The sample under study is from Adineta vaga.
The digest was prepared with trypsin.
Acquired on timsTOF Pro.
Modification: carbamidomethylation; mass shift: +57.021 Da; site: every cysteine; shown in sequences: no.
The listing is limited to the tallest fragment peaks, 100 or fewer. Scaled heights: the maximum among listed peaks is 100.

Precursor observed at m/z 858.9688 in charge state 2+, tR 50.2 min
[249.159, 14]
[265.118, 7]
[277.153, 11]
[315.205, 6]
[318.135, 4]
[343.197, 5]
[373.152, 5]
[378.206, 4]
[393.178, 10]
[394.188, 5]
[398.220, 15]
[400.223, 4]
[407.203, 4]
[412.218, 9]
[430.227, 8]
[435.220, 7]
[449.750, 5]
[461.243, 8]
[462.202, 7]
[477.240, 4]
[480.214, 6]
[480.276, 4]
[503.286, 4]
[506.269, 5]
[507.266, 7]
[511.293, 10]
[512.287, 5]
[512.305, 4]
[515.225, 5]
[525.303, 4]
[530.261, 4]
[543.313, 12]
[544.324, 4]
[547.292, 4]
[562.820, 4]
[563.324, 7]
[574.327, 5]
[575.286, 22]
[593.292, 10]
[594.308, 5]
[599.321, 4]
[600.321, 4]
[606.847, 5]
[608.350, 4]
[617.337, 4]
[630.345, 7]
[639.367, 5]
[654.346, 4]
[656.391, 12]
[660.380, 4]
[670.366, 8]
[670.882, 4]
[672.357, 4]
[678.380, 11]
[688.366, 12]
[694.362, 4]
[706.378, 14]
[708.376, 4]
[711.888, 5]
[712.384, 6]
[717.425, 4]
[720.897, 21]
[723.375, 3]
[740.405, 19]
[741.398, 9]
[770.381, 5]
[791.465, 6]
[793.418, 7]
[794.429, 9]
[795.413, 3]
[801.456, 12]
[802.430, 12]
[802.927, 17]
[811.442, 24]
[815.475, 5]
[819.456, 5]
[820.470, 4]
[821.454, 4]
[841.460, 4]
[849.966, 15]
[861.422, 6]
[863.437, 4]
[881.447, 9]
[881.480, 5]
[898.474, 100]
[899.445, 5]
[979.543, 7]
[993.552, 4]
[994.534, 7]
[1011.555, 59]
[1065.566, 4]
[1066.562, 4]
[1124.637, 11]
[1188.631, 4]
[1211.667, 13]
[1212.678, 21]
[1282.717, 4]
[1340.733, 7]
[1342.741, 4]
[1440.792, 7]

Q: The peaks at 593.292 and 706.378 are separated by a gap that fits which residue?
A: The spacing comes out at 113.086. That corresponds to leucine or isoleucine (L/I), residue mass 113.084.

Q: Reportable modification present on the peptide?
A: No modification to report.

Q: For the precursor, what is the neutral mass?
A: Multiplying (m/z − 1.00728) by 2 gives a neutral mass of 1715.923 Da.

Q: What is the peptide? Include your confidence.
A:
#1 LYTGASLLSATQLNHK | confident

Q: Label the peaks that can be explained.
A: a(2) 249.159 | YT internal 265.118 | b(2) 277.153 | TQL internal 343.197 | b(3) 378.206 | YTGA internal 393.178 | y(3) 398.220 | b(4) 435.220 | y(8)++ 449.750 | b(5) 506.269 | y(4) 511.293 | y(10)++ 562.820 | b(6)-H2O 575.286 | b(6) 593.292 | y(5) 639.367 | y(13)++ 670.366 | a(7) 678.380 | b(7)-H2O 688.366 | b(7) 706.378 | y(14)-H2O++ 711.888 | y(14)-NH3++ 712.384 | y(14)++ 720.897 | y(6)-NH3 723.375 | y(6) 740.405 | a(8) 791.465 | y(7)-H2O 793.418 | y(7)-NH3 794.429 | b(8)-H2O 801.456 | y(15)++ 802.430 | y(15)++ 13C 802.927 | y(7) 811.442 | b(8) 819.456 | parent-H2O++ 849.966 | y(8)-NH3 881.447 | y(8) 898.474 | y(9)-H2O 993.552 | y(9)-NH3 994.534 | y(9) 1011.555 | y(10) 1124.637 | b(12)-H2O 1188.631 | y(11) 1211.667 | y(12) 1282.717 | y(14) 1440.792